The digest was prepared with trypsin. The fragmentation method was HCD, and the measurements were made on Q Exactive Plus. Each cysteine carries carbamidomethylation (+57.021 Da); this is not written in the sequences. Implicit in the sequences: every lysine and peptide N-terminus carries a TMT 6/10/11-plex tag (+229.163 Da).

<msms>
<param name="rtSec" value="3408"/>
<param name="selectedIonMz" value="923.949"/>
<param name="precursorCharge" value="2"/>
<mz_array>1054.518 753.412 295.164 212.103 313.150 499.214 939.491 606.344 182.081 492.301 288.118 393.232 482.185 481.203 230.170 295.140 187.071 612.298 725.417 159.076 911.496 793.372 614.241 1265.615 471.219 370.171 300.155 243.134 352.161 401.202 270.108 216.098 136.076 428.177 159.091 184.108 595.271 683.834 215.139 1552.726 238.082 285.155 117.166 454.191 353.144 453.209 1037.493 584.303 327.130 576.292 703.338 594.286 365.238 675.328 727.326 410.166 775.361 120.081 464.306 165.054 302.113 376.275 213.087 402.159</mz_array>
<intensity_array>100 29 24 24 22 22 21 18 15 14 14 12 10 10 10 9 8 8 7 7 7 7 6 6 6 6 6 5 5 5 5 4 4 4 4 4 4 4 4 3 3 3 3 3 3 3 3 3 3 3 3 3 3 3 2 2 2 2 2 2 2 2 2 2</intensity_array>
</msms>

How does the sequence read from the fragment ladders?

With a charge of 2+, the precursor at m/z 923.949 amounts to 1845.883 Da as a neutral molecule.

In the y series, reading runs from the C-terminus and begins at water plus a proton (19.018):
y1 182.081: +163.063 = Y
y2 295.164: +113.083 = L/I
y(n) 793.372: +498.208 = a stretch that the mass alone does not identify
Delta mass, final y ion to intact peptide (MH+): 1053.52 = a stretch that the mass alone does not identify

b series from the N-terminal end, starting value H+ (1.007):
b1 393.232: +392.225 = Y with the terminal +229.16
b2 492.301: +99.069 = V
b3 606.344: +114.043 = N
b4 753.412: +147.068 = F
b5 939.491: +186.079 = W
b6 1054.518: +115.027 = D
b8 1265.615: +211.097 = maybe N + P; order not shown
b(n) 1552.726: +287.111 = maybe T + W; order not shown
Mass difference, last b ion to MH+ minus H2O: 276.15 = maybe L/I + Y; order not shown

These steps get as far as YVNFWD[211.097 Da][287.111 Da]LY, leaving the gaps open. Mass does not tell L from I, so L stands for either.

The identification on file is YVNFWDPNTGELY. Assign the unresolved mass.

PN accounts for the 211.097 gap (calc. 211.096).
TGE accounts for the 287.111 gap (calc. 287.112).
The peptide's calculated mass is 1845.878 Da.

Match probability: 99%
Fragment matches: imm F = 120.081, imm Y = 136.076, int(TG) = 159.076, imm W = 159.091, y1 = 182.081, int(PN-CO) = 184.108, int(GE) = 187.071, int(PN) = 212.103, int(DP) = 213.087, int(EL-CO) = 215.139, int(NT) = 216.098, cleaved tag = 230.170, int(EL) = 243.134, int(TGE-H2O) = 270.108, int(TGE) = 288.118, int(PNT-H2O) = 295.140, y2 = 295.164, int(GEL) = 300.155, int(WD) = 302.113, int(PNT) = 313.150, int(DPN) = 327.130, a1 = 365.238, int(PNTG) = 370.171, b1 = 393.232, int(TGEL) = 401.202, int(NTGE) = 402.159, int(DPNT) = 428.177, a2 = 464.306, b2 = 492.301, int(PNTGE) = 499.214, b3 = 606.344, int(PNTGEL) = 612.298, a4 = 725.417, b4 = 753.412, y7-H2O = 775.361, y7 = 793.372, a5 = 911.496, b5 = 939.491, b6-NH3 = 1037.493, b6 = 1054.518, b8 = 1265.615, b11 = 1552.726